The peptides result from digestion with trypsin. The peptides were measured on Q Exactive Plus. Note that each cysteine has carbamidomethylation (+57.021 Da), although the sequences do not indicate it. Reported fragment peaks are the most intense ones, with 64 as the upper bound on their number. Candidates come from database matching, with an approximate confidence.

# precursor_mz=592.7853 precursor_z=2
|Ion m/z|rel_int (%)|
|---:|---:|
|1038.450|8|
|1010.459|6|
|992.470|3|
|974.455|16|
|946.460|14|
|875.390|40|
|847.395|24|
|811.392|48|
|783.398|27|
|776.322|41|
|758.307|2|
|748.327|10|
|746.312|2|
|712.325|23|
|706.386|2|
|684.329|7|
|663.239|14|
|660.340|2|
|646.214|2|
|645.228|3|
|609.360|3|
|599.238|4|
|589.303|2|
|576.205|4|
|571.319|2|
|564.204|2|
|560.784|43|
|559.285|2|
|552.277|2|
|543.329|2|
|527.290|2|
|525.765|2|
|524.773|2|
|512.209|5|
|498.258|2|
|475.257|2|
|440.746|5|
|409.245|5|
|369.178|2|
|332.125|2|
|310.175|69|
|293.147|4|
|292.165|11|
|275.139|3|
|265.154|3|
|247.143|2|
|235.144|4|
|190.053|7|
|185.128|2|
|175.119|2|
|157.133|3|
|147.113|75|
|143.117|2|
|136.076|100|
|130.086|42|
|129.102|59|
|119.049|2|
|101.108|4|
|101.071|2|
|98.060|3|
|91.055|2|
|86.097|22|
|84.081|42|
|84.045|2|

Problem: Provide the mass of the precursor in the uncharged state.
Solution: The value is 1183.556 Da, the product of (m/z − 1.00728) and 2.

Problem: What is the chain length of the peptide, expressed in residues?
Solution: The peptide is 9 residues long.

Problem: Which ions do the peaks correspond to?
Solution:
| m/z | ion |
|---|---|
| 147.113 | y1 +K |
| 310.175 | y2 +Y |
| 409.245 | y3 +V |
| 609.360 | y5 +SL |
| 440.746 | y7^2 +RD |
| 498.258 | y8^2 +D |
| 190.053 | b1 +[Acetyl]-M[Oxidation] |
| 576.205 | b4 +DRD |
| 663.239 | b5 +S |
| 332.125 | b5^2 |
| 776.322 | b6 +L |
| 875.390 | b7 +V |
| 1038.450 | b8 +Y |
| 129.102 | y1-H2O |
| 130.086 | y1-NH3 |
| 292.165 | y2-H2O |
| 293.147 | y2-NH3 |
| 512.209 | b4-CH4SO |
| 599.238 | b5-CH4SO |
| 645.228 | b5-H2O |
| 646.214 | b5-NH3 |
| 712.325 | b6-CH4SO |
| 758.307 | b6-H2O |
| 811.392 | b7-CH4SO |
| 974.455 | b8-CH4SO |
| 748.327 | a6 |
| 847.395 | a7 |
| 1010.459 | a8 |
| 560.784 | prec-CH4SO^2 |
| 84.081 | K-NH3 immonium |
| 86.097 | L/I immonium |
| 101.108 | K immonium |
| 136.076 | Y immonium |

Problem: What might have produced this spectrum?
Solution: [Acetyl]-M[Oxidation]DRDSLVYK
Reliability: 99%
Also possible: none

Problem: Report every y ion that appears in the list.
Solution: y1, y2, y3, y5, y7 and y8.